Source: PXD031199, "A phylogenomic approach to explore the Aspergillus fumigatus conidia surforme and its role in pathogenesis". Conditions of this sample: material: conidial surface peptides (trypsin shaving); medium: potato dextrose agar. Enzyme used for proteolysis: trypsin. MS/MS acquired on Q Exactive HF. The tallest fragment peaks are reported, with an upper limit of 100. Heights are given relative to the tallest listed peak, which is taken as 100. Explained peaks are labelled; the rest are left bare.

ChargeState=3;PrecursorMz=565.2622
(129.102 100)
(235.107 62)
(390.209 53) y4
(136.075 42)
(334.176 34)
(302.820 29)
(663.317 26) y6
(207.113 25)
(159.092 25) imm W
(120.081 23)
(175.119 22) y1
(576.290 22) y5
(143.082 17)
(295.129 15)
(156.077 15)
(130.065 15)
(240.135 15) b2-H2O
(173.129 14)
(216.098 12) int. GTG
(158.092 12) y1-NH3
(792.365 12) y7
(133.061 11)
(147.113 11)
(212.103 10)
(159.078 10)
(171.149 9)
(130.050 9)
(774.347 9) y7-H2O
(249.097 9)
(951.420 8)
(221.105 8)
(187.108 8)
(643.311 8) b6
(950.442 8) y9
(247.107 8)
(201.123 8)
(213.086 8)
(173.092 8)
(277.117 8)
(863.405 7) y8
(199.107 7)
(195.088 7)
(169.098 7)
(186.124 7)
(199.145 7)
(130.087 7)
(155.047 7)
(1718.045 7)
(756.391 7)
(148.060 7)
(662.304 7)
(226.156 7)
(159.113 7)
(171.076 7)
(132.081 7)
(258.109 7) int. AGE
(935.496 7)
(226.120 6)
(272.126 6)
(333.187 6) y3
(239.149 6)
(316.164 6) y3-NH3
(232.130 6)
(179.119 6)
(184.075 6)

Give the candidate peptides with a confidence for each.
  EKAGEQTSAESWGTGR - 99%

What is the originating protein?
60S ribosomal protein uL4 (An09g05180, A0A3F3R4P5, Aspergillus niger), residues 55 to 70 (shared; other genes: 5).